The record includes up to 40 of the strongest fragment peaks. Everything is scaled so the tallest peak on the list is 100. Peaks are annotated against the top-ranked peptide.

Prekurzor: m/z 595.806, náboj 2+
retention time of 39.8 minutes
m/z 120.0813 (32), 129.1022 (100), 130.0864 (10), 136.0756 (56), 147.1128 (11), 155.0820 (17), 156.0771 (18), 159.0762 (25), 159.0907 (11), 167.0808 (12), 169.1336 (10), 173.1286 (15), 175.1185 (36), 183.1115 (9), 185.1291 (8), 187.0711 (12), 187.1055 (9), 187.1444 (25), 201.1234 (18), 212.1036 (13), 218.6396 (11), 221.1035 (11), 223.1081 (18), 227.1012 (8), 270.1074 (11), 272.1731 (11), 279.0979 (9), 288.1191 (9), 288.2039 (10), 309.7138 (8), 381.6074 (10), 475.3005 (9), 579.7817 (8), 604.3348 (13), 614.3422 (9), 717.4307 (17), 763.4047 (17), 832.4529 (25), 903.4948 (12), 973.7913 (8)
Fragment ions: y1 +R (175.1185); y2 +L (288.2039); y5 +QTS (604.3348); y6 +I (717.4307); y7 +D (832.4529); y8 +A (903.4948); b2 +DA (187.0711); b3 +T (288.1191); b3-H2O (270.1074); a2 (159.0762)
Peptide: DATADIQTSLR
Assignment confidence: very high, 99%
Molecular formula: C48H83N15O20
Calculated mass: 1189.5939 Da
Cleavages seen: 7 of 10
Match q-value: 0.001

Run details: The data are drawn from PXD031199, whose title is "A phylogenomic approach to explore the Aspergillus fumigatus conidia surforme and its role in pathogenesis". Trypsin shaving of 1e9 conidia for 5 min at 37 C, filtered, acidified, dried; nanoLC (C18, 90 min gradient) on Q Exactive HF, Top15 DDA, positive mode. Experimental condition: material: conidial surface peptides (trypsin shaving); medium: potato dextrose agar. Digestion: trypsin. MS/MS acquired on Q Exactive HF.